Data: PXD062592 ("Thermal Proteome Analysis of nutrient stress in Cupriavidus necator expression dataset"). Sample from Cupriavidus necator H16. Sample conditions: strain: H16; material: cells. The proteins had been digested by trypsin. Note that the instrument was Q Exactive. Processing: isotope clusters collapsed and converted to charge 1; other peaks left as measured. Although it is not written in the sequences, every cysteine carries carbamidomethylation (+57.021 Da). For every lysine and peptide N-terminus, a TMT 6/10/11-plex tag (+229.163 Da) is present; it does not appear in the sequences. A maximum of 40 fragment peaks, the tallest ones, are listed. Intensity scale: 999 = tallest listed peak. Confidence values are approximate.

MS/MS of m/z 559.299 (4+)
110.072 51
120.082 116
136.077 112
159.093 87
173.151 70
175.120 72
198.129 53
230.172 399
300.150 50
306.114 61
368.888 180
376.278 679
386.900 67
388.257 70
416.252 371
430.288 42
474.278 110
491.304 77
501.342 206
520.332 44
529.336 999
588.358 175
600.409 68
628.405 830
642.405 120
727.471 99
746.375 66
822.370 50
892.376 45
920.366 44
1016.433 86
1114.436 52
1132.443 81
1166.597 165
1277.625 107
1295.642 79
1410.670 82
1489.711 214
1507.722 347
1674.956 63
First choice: WLVVPDELGLQEPDK + a calcium ion in place of two protons (+37.947 Da) (site open) [very likely]
Source protein: Transcription termination/antitermination protein NusA (nusA, Q0K9B8)
Protein positions: 62-76
Species: Cupriavidus necator
Precursor neutral mass: 2233.167 Da
Fragment annotation: b2 (529.336), b3 (628.405), y1 (376.278), intact tag (230.172), b1 (416.252), y11 (1507.722), y11-18 (1489.711), a2 (501.342), y3 (588.358), y8 (1166.597), y2-17 (474.278), y9-18 (1277.625), b4 (727.471), imm W (159.093), y10 (1410.670), y9 (1295.642), y2 (491.304), a1 (388.257), a3 (600.409)